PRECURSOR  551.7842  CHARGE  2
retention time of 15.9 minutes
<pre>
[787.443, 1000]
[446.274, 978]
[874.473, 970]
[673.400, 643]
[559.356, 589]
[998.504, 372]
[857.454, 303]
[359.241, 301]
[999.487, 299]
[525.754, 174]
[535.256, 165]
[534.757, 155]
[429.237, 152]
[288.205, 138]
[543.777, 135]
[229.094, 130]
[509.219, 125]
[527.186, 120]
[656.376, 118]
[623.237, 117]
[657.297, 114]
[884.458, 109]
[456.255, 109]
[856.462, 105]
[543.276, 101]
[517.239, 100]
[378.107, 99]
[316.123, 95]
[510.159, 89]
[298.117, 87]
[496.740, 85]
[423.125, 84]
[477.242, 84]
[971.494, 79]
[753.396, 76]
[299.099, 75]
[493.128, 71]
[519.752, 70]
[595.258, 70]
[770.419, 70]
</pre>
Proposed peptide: NNSNNLSALR
Match confidence: 99%
Molecular formula: C43H75N17O17 | Cleavages seen: 7 of 9 | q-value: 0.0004 | Neutral mass: 1101.554 Da | Order not shown by the fragments: L9-R10
Assignments:
| m/z | ion |
|---|---|
| 787.443 | y7 |
| 446.274 | y4 |
| 874.473 | y8 |
| 673.400 | y6 |
| 559.356 | y5 |
| 857.454 | y8-NH3 |
| 359.241 | y3 |
| 288.205 | y2 |
| 543.777 | prec-NH3(2+)+i |
| 229.094 | b2 |
| 527.186 | b5-NH3 |
| 656.376 | y6-NH3 |
| 657.297 | b6 |
| 856.462 | y8-H2O |
| 543.276 | prec-NH3(2+) |
| 316.123 | b3 |
| 298.117 | b3-H2O |
| 971.494 | y9-NH3 |
| 299.099 | b3-NH3 |
| 770.419 | y7-NH3 |

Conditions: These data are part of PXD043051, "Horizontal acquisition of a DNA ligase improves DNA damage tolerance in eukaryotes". Source species: Adineta vaga. Experimental condition: material: whole animal soluble protein extract. Peptides were produced with trypsin as the protease. The measurements were made on timsTOF Pro.